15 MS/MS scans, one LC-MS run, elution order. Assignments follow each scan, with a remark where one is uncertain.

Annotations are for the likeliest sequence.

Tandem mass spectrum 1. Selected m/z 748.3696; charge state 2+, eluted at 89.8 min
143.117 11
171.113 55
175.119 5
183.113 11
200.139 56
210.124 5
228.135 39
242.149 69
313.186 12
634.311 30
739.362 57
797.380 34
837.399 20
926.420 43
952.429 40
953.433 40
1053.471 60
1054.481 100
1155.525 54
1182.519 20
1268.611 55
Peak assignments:
- y1 +R, 175.119
- y6, 634.311
- y7 +Y, 797.380
- y8 +Q(deam), 926.420
- y9 +Q, 1054.481
- y10 +T, 1155.525
- y11 +L, 1268.611
- b2 +QV, 228.135
- b2-H2O, 210.124
- a2, 200.139
- p-H2O^2+, 739.362
Suggested sequence: QVLTQQ(deam)YGVESSR
Confidence in the match: very high

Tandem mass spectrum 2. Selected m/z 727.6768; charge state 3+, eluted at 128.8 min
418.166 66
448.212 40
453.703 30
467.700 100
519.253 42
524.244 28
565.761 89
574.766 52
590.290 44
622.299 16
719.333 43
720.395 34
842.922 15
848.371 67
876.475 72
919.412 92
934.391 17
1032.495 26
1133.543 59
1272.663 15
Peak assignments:
- y4, 448.212
- y5 +A, 519.253
- y6 +A, 590.290
- y7 +E, 719.333
- y8 +E, 848.371
- y9 +A, 919.412
- y10 +L, 1032.495
- y11 +T, 1133.543
- b7^2+, 418.166
- b8 +V, 934.391
- b8^2+, 467.700
- b9^2+ +I, 524.244
- b10^2+ +T, 574.766
- b10-H2O^2+, 565.761
- b11-H2O^2+, 622.299
Suggested sequence: GHQHSC(cam)QVITLAEEAAGSER via the M+1 peak
Confidence in the match: very high

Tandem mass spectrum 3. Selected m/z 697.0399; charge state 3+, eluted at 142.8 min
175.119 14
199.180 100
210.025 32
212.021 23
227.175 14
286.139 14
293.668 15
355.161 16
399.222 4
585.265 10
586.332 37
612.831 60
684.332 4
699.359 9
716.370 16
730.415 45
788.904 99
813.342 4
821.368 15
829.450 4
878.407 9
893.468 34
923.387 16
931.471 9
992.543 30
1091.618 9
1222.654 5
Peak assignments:
- y7, 730.415
- y8 +Y, 893.468
- y9 +V, 992.543
- y10 +V, 1091.618
- y11 +M, 1222.654
- y15^2+, 788.904
- y18^2+ +N(deam)GI, 931.471
- b2 +LI, 227.175
- b4 +N(deam)G, 399.222
- a2, 199.180
- int(IN(deam)G), 286.139
- int(PAGE), 355.161
- int(PAGEMV), 585.265
Suggested sequence: LIN(deam)GIPAGEMVVYPAKGETK via the M+1 peak
Confidence in the match: high

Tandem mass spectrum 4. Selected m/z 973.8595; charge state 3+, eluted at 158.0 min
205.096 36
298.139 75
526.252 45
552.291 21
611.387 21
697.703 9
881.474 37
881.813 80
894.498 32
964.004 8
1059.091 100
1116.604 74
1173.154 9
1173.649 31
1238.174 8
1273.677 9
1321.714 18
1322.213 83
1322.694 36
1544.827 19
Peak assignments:
- y6, 611.387
- y9 +PAD, 894.498
- y20^2+, 1059.091
- y21^2+ +D, 1116.604
- y22^2+ +I, 1173.154
- y25^2+ +PAE, 1321.714
- y25^3+, 881.474
- b2 +GF, 205.096
- int(PAE), 298.139
- int(PAEID), 526.252
- y25^3+ M+1, 881.813
- y22^2+ M+1, 1173.649
- y25^2+ M+1, 1322.213
Suggested sequence: GFAPAEIDPIGYHAITKLEPADKPAAPK via the M+2 peak
Confidence in the match: high

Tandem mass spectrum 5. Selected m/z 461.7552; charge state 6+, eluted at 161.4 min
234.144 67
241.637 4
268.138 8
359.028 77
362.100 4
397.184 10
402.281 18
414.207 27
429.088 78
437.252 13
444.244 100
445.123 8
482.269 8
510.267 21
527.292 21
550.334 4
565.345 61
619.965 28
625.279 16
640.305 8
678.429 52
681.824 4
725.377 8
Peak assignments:
- y3 +VRK, 402.281
- y4 +Y, 565.345
- y5 +L, 678.429
- b3 +QRE, 414.207
- b4 +I, 527.292
- b2-NH3, 268.138
- b3-NH3, 397.184
- b4-NH3, 510.267
- b11-NH3^2+, 640.305
Suggested sequence: QREIVAEHGFELVDHNLVLYVRK via the M+1 peak
Confidence in the match: low

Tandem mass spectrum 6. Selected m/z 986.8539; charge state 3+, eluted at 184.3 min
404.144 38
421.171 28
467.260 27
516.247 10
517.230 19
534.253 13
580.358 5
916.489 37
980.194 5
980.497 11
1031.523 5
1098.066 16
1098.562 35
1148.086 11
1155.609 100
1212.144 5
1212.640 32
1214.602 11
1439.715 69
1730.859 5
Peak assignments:
- y11, 1214.602
- y13 +PQ, 1439.715
- y15 +YK, 1730.859
- y21^2+, 1155.609
- y22^2+ +L, 1212.144
- b3 +QYE, 421.171
- b4 +L, 534.253
- y20-H2O^2+, 1098.066
- y20-NH3^2+, 1098.562
- b3-NH3, 404.144
- b4-H2O, 516.247
- b4-NH3, 517.230
- p-H2O^3+, 980.194
- p-NH3^3+, 980.497
- int(PNAAL), 467.260
- y22^2+ M+1, 1212.640
Suggested sequence: QYELLPNAALIYKPQPNTTVYASYAK via the M+2 peak
Confidence in the match: low

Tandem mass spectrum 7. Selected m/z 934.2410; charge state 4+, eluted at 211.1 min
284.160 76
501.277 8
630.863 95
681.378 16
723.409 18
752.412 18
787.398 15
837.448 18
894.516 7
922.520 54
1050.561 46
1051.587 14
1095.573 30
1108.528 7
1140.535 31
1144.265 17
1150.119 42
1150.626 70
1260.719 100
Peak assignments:
- y6, 681.378
- y7 +A, 752.412
- y9 +GL, 922.520
- y10 +Q, 1050.561
- y12 +PI, 1260.719
- y12^2+, 630.863
- y14^2+ +GQ, 723.409
- y16^2+ +LD, 837.448
- y23^2+, 1150.119
- b3-H2O, 284.160
- y23^2+ M+1, 1150.626
Suggested sequence: TTVFNC(cam)LTGFYKPSGGTILLDGQPIQGLAGHQIAR via the M+3 peak
Confidence in the match: low

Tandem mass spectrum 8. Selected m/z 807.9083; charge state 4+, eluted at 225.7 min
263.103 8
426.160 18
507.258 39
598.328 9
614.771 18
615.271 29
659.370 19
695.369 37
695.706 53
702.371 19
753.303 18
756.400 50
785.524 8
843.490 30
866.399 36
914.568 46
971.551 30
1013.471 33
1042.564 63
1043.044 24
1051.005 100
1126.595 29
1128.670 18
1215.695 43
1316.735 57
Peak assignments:
- y6, 756.400
- y17^2+, 1051.005
- b5, 598.328
- b9^2+, 507.258
- b10 +L, 1126.595
Suggested sequence: VNRDIPFNGLPWFFDHAETITPQNIER via the M+2 peak
Confidence in the match: low

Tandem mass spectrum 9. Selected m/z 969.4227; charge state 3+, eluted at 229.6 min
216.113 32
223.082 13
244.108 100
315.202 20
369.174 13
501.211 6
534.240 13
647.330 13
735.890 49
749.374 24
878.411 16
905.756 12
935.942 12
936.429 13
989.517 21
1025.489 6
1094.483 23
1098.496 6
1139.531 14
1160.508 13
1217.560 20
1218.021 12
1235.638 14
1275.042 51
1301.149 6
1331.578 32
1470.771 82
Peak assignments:
- y7, 749.374
- y8 +E, 878.411
- y9 +F, 1025.489
- y10 +N, 1139.531
- y16^2+, 935.942
- y19^2+ +SDD, 1094.483
- y22^2+ +DDM, 1275.042
- y23^2+ +L, 1331.578
- b2 +GW, 244.108
- a2, 216.113
Suggested sequence: GWLDDMSDDERADFLNFEGNAQGFR via the M+1 peak
Confidence in the match: high

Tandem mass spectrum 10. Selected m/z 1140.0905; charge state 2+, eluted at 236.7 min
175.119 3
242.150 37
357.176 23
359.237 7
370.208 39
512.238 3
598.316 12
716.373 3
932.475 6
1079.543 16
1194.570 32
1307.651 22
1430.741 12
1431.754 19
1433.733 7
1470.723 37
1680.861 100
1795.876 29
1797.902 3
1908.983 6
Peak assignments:
- y1 +R, 175.119
- y3 +AL, 359.237
- y9, 932.475
- y10 +F, 1079.543
- y11 +D, 1194.570
- y12 +I, 1307.651
- y13 +Y, 1470.723
- y15 +PI, 1680.861
- y16 +D, 1795.876
- y17 +L, 1908.983
- b2 +IQ, 242.150
- b3 +Q, 370.208
- b5 +LD, 598.316
- int(QLD), 357.176
Suggested sequence: IQQLDPIYIDFTQSAADALR via the M+1 peak
Confidence in the match: very high

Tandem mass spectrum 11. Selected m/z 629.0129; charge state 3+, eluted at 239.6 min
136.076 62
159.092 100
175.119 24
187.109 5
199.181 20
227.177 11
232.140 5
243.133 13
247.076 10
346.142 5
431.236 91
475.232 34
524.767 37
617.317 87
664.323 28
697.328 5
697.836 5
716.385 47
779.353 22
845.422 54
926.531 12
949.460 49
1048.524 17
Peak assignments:
- y1 +R, 175.119
- y4 +GAQ, 431.236
- y5 +W, 617.317
- y6 +V, 716.385
- y7 +E, 845.422
- b2 +LL, 227.177
- b9, 926.531
- a2, 199.181
- int(LE), 243.133
- imm. W, 159.092
Suggested sequence: LLLEVTDAAIEVWGAQR via the M+1 peak
Confidence in the match: high

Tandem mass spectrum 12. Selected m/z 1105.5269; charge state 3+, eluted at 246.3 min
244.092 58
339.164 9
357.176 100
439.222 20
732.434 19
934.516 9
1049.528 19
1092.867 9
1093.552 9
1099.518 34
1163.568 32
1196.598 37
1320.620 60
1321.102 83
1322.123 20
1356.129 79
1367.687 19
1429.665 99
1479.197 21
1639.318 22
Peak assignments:
- y7, 732.434
- y9 +AM, 934.516
- y10 +D, 1049.528
- y11 +F, 1196.598
- y24^2+, 1320.620
- y25^2+ +A, 1356.129
- y26^2+ +F, 1429.665
- y27^2+ +V, 1479.197
- b2 +QD, 244.092
- b3 +I, 357.176
- b3-H2O, 339.164
- b4-NH3, 439.222
- p-NH3^3+, 1099.518
Suggested sequence: QDIVFAGGGEEEHWSQSFLFDAMGALSTKR via the M+1 peak
Confidence in the match: high

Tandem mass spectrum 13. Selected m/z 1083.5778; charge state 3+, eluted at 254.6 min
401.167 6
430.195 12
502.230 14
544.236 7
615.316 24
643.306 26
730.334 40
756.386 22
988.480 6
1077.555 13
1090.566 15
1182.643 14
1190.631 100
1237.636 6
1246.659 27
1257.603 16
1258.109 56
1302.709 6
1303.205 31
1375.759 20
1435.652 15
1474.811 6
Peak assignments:
- y10, 1190.631
- y12 +GK, 1375.759
- y13 +V, 1474.811
- y24^2+, 1302.709
- b4, 430.195
- b5 +N, 544.236
- b6 +V, 643.306
- b7 +I, 756.386
- b21^2+, 1077.555
- y23-NH3^2+, 1237.636
- y24^2+ M+1, 1303.205
Suggested sequence: GDKENVIQAIQAGVSDFVGKPFTNEQLLTK via the M+2 peak
Confidence in the match: moderate
Other candidates: GDKENVIQAIQ(deam)AGVSDFVGKPFTNEQLLTK via the M+1 peak [very low]
The extra dalton could be deamidation or an isotope peak.

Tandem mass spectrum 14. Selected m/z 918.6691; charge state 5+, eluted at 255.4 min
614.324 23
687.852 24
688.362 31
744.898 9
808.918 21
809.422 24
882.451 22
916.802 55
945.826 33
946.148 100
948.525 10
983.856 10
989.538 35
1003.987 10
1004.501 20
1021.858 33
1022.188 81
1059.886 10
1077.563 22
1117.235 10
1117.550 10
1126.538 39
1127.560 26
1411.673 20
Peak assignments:
- y11^2+, 614.324
- y12^2+ +F, 687.852
- y14^2+ +EL, 808.918
- y15^2+ +F, 882.451
- y17^2+ +DQ, 1003.987
- y23^3+, 916.802
- y24^3+ +S, 945.826
- y26^3+ +DL, 1021.858
- b10, 1126.538
- b13 +LGD, 1411.673
- y14^2+ M+1, 809.422
- y26^3+ M+1, 1022.188
Suggested sequence: AVFLDHQSLDLGDLDLSPLKQQFDQFELFAATRPEQVAER via the M+2 peak
Confidence in the match: moderate

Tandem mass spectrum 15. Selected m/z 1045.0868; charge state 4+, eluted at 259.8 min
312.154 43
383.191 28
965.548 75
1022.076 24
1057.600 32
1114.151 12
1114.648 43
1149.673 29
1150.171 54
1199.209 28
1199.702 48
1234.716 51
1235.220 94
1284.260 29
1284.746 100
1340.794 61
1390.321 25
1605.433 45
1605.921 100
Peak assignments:
- y18^2+, 965.548
- y19^2+ +L, 1022.076
- y20^2+ +A, 1057.600
- y21^2+ +L, 1114.151
- y22^2+ +A, 1149.673
- y23^2+ +V, 1199.209
- y24^2+ +A, 1234.716
- y25^2+ +V, 1284.260
- y26^2+ +I, 1340.794
- y27^2+ +V, 1390.321
- y30^2+ +PFW, 1605.433
- b3-H2O, 312.154
- b4-H2O, 383.191
- y21^2+ M+1, 1114.648
- y22^2+ M+1, 1150.171
- y23^2+ M+1, 1199.702
- y24^2+ M+1, 1235.220
- y30^2+ M+1, 1605.921
Suggested sequence: DLTATTEYAPFWVIVAVALALGLGTMVGWKRVVLTVGEK via the M+2 peak
Confidence in the match: high

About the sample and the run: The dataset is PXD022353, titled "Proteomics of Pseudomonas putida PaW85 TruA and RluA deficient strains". Organism: Pseudomonas putida KT2440. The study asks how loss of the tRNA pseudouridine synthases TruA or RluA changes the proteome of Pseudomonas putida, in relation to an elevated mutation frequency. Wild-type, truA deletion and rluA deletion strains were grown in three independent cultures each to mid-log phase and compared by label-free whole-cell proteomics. Sample details: strain: PaW85 (KT2440 isogenic); material: whole cells; genotype: rluA deletion; medium: M9 glucose + casamino acids; time: mid-log phase. The proteins underwent trypsin digestion. Measured on LTQ Orbitrap XL.